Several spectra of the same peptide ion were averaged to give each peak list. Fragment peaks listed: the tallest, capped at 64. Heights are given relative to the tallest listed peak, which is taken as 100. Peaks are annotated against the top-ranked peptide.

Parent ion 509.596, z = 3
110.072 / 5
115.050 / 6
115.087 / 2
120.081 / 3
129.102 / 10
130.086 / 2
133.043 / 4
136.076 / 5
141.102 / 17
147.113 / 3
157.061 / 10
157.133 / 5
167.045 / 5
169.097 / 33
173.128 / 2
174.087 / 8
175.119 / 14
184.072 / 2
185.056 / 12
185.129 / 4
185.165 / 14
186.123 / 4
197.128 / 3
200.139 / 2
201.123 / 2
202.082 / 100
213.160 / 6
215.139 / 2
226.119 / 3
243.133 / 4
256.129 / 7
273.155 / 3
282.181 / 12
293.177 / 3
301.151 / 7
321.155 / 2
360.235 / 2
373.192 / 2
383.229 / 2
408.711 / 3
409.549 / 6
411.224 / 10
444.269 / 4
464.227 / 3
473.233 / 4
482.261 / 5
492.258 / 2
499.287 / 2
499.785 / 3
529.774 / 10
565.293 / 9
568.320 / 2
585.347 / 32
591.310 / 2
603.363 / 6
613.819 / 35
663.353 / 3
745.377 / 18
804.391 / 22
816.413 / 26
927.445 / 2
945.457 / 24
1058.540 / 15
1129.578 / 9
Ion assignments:
133.04,immonium C(cam)
141.10,PA-CO internal
157.13,AL-CO internal
169.10,PA internal
174.09,a2
184.07,b2-H2O
185.06,b2-NH3
185.13,AL internal
197.13,VP internal
202.08,b2
215.14,LE-CO internal
226.12,PQ internal
243.13,LE internal
273.16,a3
282.18,PAL internal
293.18,y5++
301.15,b3
360.24,y3
373.19,y6++
408.71,y7++
409.55,y11+++
411.22,PALE internal
464.23,y8-H2O++
473.23,y8++
482.26,PALEA internal
529.77,y9++
565.29,y10++
568.32,y5-NH3
585.35,y5
613.82,y11++
663.35,y12++
745.38,y6
816.41,y7
927.45,y8-H2O
945.46,y8
1058.54,y9
1129.58,y10
Assignment: SNVPALEAC[+57.0215]PQKRG
Reliability: 99%
Mods: carbamidomethylation on C9 | Chemical formula: C63H107N21O21S | Calculated monoisotopic mass: 1525.7671 Da | Share of listed intensity explained: 75% | Bond coverage: 9 of 13 | Source protein: Small ribosomal subunit protein uS12 (rpsL, P0A7S3) | Residues: 19-32 | Protein's organism: Escherichia coli

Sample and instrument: Biological source: Escherichia coli. Dissociation method: HCD.